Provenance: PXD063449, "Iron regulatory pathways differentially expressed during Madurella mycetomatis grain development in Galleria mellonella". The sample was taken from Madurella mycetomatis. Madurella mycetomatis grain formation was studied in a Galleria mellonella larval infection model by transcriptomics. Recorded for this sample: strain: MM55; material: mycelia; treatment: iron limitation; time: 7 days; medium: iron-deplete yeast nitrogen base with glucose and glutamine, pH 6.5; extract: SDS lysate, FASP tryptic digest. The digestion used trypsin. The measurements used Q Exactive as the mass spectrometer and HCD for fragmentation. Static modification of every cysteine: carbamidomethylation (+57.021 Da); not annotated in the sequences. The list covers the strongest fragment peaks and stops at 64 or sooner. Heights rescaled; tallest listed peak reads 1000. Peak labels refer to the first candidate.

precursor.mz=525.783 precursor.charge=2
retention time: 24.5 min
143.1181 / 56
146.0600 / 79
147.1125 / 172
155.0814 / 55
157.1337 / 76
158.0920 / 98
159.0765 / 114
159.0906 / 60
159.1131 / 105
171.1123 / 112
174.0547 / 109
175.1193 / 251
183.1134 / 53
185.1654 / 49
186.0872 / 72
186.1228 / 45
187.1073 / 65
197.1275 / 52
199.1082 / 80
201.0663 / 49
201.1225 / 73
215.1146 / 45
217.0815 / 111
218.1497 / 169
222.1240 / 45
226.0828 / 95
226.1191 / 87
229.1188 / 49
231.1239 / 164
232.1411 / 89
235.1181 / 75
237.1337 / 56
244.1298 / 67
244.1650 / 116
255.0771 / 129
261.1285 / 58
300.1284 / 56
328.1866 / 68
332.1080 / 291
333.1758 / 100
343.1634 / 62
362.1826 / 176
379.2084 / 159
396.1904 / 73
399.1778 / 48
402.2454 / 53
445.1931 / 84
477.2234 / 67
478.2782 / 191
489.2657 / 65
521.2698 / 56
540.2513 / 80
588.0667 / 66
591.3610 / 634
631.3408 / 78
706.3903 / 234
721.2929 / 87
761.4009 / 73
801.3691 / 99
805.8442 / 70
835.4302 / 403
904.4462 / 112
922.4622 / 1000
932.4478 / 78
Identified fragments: 175.12 y1 +R; 232.14 y2 +G; 379.21 y3 +F; 478.28 y4 +V; 591.36 y5 +L; 706.39 y6 +D; 835.43 y7 +E; 922.46 y8 +S; 158.09 y1-NH3; 215.11 y2-NH3; 362.18 y3-NH3; 904.45 y8-H2O; 199.11 b2-NH3; 201.12 int DL-CO; 217.08 int SE; 229.12 int DL; 328.19 int DLV; 332.11 int SED; 445.19 int SEDL
Proposed peptide: KSEDLVFGR [99%]
Modifications: none
Chemical formula: C46H75N13O15
Theoretical neutral mass: 1049.5506 Da
Intensity explained: 54%
Bonds covered: 8 of 8
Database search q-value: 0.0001
From protein: Branched-chain-amino-acid aminotransferase (MMYC01_205524, A0A175W2R0)
Stretches of unproven order: none